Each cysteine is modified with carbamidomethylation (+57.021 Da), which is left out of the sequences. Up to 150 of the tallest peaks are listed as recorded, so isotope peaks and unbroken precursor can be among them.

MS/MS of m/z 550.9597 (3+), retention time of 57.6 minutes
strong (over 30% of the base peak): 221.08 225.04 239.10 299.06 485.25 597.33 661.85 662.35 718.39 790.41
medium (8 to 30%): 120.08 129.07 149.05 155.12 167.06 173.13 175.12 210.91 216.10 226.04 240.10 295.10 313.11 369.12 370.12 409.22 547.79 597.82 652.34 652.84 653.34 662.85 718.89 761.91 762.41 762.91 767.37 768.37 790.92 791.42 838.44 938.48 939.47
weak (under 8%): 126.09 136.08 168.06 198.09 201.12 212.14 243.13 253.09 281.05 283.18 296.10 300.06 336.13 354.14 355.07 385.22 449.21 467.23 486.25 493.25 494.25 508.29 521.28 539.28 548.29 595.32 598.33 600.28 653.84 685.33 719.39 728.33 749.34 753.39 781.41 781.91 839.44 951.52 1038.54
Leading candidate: AGSLEVRPLQDYFR
Match confidence: confident, 99%
Formula: C74H115N21O22 | Theoretical neutral mass: 1649.8526 Da | Precursor error: +2.9 ppm | Bonds covered: 11 of 13 | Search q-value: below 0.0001 | Source protein: Carbamoyl phosphate synthase large chain (carB, Q57C24) | Location: 1148-1161
Peak assignments:
y1+: 175.12
y3+: 485.25
y4+: 600.28
y5+: 728.33
y7+: 938.48
y8++: 547.79
y9++: 597.33
y10++: 661.85
y11++: 718.39
y12++: 761.91
y13++: 790.41
b2+: 129.07
b3+: 216.10
y12-NH3++: 753.39
y13-H2O++: 781.41
b3-H2O+: 198.09
b6-H2O+: 539.28
SL-CO internal: 173.13
SL internal: 201.12
LE internal: 243.13
immonium F: 120.08
immonium Y: 136.08
y8++ isotope: 548.29
y9++ isotope: 597.82
y9++ 2nd isotope: 598.33
y10++ isotope: 662.35
y10++ 2nd isotope: 662.85
y11++ isotope: 718.89
y11++ 2nd isotope: 719.39
y12++ isotope: 762.41
y12++ 2nd isotope: 762.91
y13-H2O++ isotope: 781.91
y13++ isotope: 790.92
y13++ 2nd isotope: 791.42

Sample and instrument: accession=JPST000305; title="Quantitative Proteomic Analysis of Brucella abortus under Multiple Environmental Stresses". Origin (species): Brucella abortus. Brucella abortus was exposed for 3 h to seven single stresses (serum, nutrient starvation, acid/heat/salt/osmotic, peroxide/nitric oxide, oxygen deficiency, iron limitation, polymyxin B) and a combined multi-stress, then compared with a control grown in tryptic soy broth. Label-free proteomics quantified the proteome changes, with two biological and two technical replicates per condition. Conditions of this sample: strain: 104-M; material: cells. The digesting enzyme was trypsin. The spectra were recorded on Q Exactive.